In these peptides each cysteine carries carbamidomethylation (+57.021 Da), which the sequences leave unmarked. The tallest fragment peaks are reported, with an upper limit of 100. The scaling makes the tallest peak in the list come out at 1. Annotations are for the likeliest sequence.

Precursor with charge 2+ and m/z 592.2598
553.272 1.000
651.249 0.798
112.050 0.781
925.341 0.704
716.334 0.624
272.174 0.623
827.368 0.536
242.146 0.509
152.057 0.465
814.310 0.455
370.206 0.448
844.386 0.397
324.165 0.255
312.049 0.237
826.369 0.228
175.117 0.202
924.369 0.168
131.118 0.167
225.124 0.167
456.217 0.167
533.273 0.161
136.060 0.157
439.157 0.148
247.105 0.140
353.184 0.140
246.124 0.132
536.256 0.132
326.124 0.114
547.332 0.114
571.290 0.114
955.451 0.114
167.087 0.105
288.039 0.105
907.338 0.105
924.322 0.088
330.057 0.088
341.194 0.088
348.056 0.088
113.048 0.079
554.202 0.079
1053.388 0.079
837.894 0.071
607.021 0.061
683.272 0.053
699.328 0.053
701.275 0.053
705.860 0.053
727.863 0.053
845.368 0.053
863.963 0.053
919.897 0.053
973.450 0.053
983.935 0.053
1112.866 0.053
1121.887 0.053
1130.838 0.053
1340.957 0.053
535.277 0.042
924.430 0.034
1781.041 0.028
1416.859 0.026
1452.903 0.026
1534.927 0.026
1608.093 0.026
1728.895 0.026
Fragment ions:
175.117  y1
225.124  b2-NH3
242.146  b2
272.174  y2
326.124  y5(2+)
341.194  y3-H3PO4
353.184  b3-NH3
370.206  b3
456.217  y4-H3PO4
533.273  b4
553.272  y5-H3PO4
554.202  y4
651.249  y5
716.334  y6-H3PO4
814.310  y6
844.386  y7-H3PO4
924.369  y7-H2O
925.341  y7-NH3
1053.388  y8-NH3
Best candidate: LQQYPDS(+79.97)PR 0.99
Molecular formula: C48H75N14O19P | Calculated monoisotopic mass: 1182.5071 Da | Precursor mass error: -1.7 ppm | Share of listed intensity explained: 56% | Backbone bonds with an ion: 6 of 8 | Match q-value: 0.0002

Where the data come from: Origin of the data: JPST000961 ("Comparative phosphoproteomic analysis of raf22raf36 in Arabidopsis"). Organism: Arabidopsis thaliana. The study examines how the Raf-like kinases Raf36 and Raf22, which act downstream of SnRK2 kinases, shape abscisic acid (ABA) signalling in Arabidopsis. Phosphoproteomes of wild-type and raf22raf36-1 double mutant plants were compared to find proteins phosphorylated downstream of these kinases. Proteins were cut into peptides with trypsin. The spectra were recorded on TripleTOF 5600.